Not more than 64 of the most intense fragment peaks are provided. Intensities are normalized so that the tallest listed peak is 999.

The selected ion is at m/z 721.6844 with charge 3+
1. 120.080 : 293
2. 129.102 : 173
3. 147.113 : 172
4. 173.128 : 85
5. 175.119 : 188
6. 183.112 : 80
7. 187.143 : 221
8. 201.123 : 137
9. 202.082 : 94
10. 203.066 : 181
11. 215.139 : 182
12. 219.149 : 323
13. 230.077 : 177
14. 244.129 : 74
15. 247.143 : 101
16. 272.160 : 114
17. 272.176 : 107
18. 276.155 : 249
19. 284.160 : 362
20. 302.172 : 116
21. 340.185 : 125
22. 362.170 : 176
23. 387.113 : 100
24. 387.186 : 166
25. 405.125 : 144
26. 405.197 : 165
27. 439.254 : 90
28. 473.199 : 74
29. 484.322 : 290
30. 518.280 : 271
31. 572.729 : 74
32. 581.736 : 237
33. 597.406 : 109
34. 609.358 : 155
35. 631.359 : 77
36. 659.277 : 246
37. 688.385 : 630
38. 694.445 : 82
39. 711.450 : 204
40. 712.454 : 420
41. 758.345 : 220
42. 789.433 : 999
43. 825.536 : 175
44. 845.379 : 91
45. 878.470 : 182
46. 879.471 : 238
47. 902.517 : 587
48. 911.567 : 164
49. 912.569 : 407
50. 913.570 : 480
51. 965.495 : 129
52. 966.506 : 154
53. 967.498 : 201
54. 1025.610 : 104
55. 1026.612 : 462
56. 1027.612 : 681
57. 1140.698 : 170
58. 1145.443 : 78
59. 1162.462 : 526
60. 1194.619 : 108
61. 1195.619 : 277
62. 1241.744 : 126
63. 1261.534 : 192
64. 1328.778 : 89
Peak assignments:
| m/z | ion |
|---|---|
| 129.102 | y1-H2O+ |
| 147.113 | y1+ |
| 202.082 | a2+ |
| 230.077 | b2+ |
| 272.160 | int. ITG |
| 276.155 | y2+ |
| 387.186 | y3-H2O+ |
| 405.125 | int. SDSD |
| 405.197 | y3+ |
| 473.199 | b4+ |
| 518.280 | y4+ |
| 572.729 | b10-H2O++ |
| 581.736 | b10++ |
| 631.359 | y5+ |
| 659.277 | b5+ |
| 688.385 | y6+ |
| 758.345 | b6+ |
| 789.433 | y7+ |
| 845.379 | b7+ |
| 902.517 | y8+ |
| 967.498 | y17++ |
| 1145.443 | b10-NH3+ |
| 1162.462 | b10+ |
| 1261.534 | b11+ |
Rank 1: NDDKWVSDSDVITGILEEK
Confidence: 0.99
Alternative assignments: nothing close
Elemental formula: C93H147N23O36 | Cleavages seen: 14 of 18 | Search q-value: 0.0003 | Observed mass: 2162.031 Da
Probable co-eluting peptide: ISTLNSLNLPVLR (2+), giving y1+ 175.119, b2+ 201.123, b3+ 302.172, y4+ 484.322, y5+ 597.406, y6+ 711.450, y8+ 911.567, y9+ 1025.610

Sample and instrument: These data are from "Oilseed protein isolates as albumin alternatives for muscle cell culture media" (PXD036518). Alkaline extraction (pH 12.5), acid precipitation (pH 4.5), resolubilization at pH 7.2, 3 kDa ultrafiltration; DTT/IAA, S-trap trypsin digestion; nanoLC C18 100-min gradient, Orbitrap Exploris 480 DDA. Experimental condition: organism: Brassica napus; material: rapeseed protein isolate; extract: alkaline extraction, acid precipitation, soluble at pH 7.2, ultrafiltration 3 kDa. Peptides were generated by digestion with trypsin. The instrument was Orbitrap Exploris 480, and the fragmentation method was HCD.